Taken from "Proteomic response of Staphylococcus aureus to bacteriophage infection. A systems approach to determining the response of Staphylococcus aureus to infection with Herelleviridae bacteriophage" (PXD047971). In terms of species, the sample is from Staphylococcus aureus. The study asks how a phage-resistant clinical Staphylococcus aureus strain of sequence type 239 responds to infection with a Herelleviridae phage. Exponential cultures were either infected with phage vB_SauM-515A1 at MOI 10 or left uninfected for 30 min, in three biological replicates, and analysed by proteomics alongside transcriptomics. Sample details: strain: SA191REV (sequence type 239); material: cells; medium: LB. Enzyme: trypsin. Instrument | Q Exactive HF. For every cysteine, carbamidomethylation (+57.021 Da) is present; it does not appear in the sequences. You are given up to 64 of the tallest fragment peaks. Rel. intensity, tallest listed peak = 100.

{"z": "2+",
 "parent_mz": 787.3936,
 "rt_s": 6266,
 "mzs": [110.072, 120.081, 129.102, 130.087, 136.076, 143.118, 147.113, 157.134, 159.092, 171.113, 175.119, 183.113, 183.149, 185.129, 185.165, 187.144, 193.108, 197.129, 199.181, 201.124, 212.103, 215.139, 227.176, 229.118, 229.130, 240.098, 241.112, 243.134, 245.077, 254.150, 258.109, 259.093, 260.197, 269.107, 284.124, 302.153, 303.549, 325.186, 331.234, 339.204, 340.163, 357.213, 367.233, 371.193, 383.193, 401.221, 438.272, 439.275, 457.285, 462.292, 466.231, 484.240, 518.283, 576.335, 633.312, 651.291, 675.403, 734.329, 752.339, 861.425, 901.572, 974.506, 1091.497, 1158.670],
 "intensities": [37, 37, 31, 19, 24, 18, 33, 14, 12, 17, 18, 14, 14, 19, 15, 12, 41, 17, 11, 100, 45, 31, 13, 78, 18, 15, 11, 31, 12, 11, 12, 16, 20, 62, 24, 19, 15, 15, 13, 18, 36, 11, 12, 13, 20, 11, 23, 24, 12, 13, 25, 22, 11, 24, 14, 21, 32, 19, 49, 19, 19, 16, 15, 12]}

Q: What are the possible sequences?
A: DLLEEIDLDEELK
Posterior probability: 0.99

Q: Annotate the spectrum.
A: 129.102 y1-18 | 130.087 y1-17 | 147.113 y1 | 201.124 a2 | 229.118 b2 | 260.197 y2 | 518.283 y4 | 633.312 y5 | 861.425 y7 | 974.506 y8